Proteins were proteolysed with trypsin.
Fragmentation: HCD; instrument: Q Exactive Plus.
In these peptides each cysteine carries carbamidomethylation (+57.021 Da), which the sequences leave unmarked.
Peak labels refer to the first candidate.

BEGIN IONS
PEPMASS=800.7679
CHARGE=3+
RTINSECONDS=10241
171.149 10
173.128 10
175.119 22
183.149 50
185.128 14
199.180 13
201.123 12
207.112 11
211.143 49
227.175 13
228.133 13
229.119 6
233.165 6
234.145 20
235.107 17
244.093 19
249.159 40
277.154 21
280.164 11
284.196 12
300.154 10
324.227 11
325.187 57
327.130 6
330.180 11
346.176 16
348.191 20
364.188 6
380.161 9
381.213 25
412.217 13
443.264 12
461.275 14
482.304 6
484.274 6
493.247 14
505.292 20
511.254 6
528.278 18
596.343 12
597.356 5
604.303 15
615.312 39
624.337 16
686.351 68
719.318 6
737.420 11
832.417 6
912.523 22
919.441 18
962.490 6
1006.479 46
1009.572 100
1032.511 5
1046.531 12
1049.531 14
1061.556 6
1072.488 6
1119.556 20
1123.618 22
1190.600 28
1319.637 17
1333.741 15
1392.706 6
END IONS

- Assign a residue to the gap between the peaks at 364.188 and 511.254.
  The interval measures 147.066 and matches phenylalanine (F), residue mass 147.068.

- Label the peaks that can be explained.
  y9	1009.57
y6	686.35
int PLN	325.19
int PL-CO	183.15
int PL	211.14
a2	249.16
y5	615.31
y3	381.21
y8	912.52
y10	1123.62
b2	277.15
y2	234.15
y9²⁺	505.29
int SFL	348.19
int NE	244.09
y4	528.28
int SF	235.11
b5	624.34
b3-H2O	346.18
y12	1333.74
int LA	185.13
int SFLL	461.28
b9-H2O	1049.53
b4-H2O	493.25
int LL-CO	199.18
int LL	227.18
int SPLN	412.22
int LN	228.13
a5	596.34
int PLL	324.23
b6	737.42
int SF-CO	207.11
int SFL-H2O	330.18
b3	364.19
b8-H2O	962.49
b4	511.25

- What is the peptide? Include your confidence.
  LYSFLLNESPLNPLLASFFSK
Match probability: 99%